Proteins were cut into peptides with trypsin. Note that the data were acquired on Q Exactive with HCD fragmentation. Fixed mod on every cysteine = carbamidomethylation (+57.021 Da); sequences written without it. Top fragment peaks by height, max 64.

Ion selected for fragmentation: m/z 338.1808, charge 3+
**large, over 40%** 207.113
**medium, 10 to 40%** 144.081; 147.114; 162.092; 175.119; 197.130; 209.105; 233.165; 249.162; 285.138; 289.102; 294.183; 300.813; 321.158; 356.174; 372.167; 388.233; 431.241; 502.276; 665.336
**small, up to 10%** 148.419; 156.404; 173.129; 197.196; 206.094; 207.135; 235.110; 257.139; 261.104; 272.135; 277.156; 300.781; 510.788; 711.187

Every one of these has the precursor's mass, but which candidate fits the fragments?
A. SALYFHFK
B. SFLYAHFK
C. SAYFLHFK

B, sequence SFLYAHFK. Series b and y, matched ions: 3 for A, 6 for B and 3 for C.

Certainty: firm, 99%
Peak identities: 147.114 is y1; 294.183 is y2; 431.241 is y3; 502.276 is y4; 665.336 is y5; 235.110 is b2; 277.156 is y2-17; 207.113 is a2; 209.105 is int. AH; 257.139 is int. HF-28; 285.138 is int. HF; 356.174 is int. AHF; 372.167 is int. YAH